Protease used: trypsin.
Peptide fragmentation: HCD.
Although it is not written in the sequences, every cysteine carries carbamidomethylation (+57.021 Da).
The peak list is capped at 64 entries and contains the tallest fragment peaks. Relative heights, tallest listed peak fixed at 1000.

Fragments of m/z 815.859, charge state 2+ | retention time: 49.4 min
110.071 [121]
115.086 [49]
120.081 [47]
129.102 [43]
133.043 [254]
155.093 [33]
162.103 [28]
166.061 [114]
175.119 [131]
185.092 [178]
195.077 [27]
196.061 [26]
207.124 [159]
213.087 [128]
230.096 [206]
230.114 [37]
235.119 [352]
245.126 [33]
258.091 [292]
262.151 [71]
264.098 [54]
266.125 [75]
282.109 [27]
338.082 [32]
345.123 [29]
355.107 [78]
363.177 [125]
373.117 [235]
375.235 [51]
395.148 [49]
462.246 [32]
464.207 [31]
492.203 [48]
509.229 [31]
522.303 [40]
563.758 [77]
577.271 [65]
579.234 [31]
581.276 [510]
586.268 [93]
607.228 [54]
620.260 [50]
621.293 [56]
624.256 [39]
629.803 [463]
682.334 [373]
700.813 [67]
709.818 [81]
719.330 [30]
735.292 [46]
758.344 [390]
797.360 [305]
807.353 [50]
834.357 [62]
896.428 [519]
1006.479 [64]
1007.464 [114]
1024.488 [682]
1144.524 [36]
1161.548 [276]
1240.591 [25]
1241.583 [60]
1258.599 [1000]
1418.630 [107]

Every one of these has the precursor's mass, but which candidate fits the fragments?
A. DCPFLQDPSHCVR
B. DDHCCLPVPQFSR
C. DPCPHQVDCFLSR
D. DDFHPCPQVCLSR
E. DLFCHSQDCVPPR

C.

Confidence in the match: 99%
Fragment assignments: Imm-H (110.07) | Imm-F (120.08) | Imm-C(cam) (133.04) | y1 (175.12) | a2 (185.09) | b2-18 (195.08) | int PH-28 (207.12) | b2 (213.09) | int PC-28 (230.10) | int PH (235.12) | y2-17 (245.13) | int PC (258.09) | y2 (262.15) | int HQ (266.13) | a3 (345.12) | b3-18 (355.11) | int PHQ (363.18) | b3 (373.12) | y3 (375.24) | int CPH (395.15) | int PHQV (462.25) | int PCPH (492.20) | y4 (522.30) | int PHQVD (577.27) | a5 (579.23) | y9(2+) (581.28) | b5 (607.23) | int PCPHQ (620.26) | y10-17(2+) (621.29) | y10(2+) (629.80) | y5 (682.33) | y11-18(2+) (700.81) | y11(2+) (709.82) | int PCPHQV (719.33) | b6 (735.29) | y12(2+) (758.34) | y6 (797.36) | prec-17(2+) (807.35) | b7 (834.36) | y7 (896.43) | y8-18 (1006.48) | y8-17 (1007.46) | y8 (1024.49) | y9-17 (1144.52) | y9 (1161.55) | y10-18 (1240.59) | y10-17 (1241.58) | y10 (1258.60) | y11 (1418.63)